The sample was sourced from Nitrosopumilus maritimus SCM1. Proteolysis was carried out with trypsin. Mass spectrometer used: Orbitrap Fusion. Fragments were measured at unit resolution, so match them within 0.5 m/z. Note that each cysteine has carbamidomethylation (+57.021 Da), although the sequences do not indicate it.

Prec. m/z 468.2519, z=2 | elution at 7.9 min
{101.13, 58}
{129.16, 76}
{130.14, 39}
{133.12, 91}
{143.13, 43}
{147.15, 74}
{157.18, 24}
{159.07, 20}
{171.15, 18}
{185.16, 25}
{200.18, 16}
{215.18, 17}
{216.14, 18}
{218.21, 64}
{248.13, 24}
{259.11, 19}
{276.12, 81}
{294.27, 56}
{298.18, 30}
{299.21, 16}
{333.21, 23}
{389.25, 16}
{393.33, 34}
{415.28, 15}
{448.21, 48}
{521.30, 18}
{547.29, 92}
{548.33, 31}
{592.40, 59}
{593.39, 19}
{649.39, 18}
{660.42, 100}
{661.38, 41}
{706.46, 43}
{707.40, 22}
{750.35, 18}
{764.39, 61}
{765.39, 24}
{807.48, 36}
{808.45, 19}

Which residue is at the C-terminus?
Lysine, K.

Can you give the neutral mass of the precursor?
Using (m/z − 1.00728) × 2, the mass is 934.489 Da.

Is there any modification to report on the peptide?
No, none.

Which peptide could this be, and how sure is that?
#1 GATNAQVFK, probability 0.99

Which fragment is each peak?
mz,ion
129.16,b2
147.15,y1
592.40,y5
101.13,a2
294.27,y2
706.46,y6
807.48,y7
393.33,y3
707.40,y6 M+1
593.39,y5 M+1
808.45,y7 M+1
521.30,y4
415.28,b5

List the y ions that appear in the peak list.
y1, y2, y3, y4, y5, y6 and y7.

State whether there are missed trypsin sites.
No missed cleavages.

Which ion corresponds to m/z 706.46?
At m/z 706.46 the ion is y6, which denotes the last 6 residues (NAQVFK), charge 1+.